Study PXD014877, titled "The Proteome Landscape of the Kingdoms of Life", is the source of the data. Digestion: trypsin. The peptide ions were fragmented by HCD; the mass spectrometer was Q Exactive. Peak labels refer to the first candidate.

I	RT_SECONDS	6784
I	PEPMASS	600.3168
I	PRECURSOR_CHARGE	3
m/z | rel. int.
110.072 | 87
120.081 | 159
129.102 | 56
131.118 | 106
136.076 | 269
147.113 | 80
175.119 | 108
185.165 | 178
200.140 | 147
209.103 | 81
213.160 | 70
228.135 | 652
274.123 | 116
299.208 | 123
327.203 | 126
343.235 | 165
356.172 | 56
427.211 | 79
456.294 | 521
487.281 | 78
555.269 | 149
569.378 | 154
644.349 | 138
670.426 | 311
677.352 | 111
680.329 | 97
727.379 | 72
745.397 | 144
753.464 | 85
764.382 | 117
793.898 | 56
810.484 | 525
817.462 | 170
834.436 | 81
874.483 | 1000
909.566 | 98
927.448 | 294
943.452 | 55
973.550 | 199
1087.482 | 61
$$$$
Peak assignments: 175.119 (y1), 727.379 (y5), 943.452 (y7), 680.329 (y11(2+)), 793.898 (y13(2+)), 213.160 (b2), 327.203 (b3), 185.165 (a2), 299.208 (a3), 120.081 (F immonium), 136.076 (Y immonium)
Rank 1: IVNLGSSK[Carbamidomethyl]TDLFYER - less likely
Measured neutral mass: 1797.929 Da